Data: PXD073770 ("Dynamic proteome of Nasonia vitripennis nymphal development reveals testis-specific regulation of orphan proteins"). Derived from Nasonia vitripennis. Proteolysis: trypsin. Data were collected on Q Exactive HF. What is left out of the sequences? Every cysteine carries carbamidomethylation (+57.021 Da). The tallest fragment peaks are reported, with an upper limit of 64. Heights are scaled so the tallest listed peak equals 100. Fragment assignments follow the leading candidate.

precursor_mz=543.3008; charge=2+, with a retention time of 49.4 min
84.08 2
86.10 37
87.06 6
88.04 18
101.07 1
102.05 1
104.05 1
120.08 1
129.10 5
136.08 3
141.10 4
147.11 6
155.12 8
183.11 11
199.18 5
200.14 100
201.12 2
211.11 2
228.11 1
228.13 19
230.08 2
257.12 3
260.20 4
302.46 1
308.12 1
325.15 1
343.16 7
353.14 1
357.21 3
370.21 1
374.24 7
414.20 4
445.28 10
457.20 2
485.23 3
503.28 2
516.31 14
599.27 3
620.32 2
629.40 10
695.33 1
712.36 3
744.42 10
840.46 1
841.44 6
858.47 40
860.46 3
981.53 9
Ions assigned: 200.14 [a(2)] | 858.47 [y(8)] | 86.10 [immonium L/I] | 228.13 [b(2)] | 88.04 [immonium D] | 516.31 [y(5)] | 445.28 [y(4)] | 744.42 [y(7)] | 629.40 [y(6)] | 374.24 [y(3)] | 343.16 [int(IND)] | 841.44 [y(8)-NH3] | 87.06 [a(1)] | 147.11 [y(1)] | 129.10 [y(1)-H2O] | 260.20 [y(2)] | 414.20 [int(NDLA)] | 712.36 [b(7)] | 357.21 [y(3)-NH3] | 257.12 [int(AAN)] | 457.20 [b(4)] | 230.08 [int(ND)] | 84.08 [immonium K-NH3] | 211.11 [b(2)-NH3] | 695.33 [b(7)-NH3] | 325.15 [b(3)-NH3] | 370.21 [int(LAAN)] | 840.46 [y(8)-H2O]
Suggested sequence: NINDLAANIK
Assignment confidence: high, 99%
Monoisotopic mass: 1084.5877 Da | Precursor error: -0.6 ppm | Bond coverage: 8 of 9 | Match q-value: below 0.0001 | Protein match: Apolipophorin-III (A0A7M7G3C1) | Residues: 40-49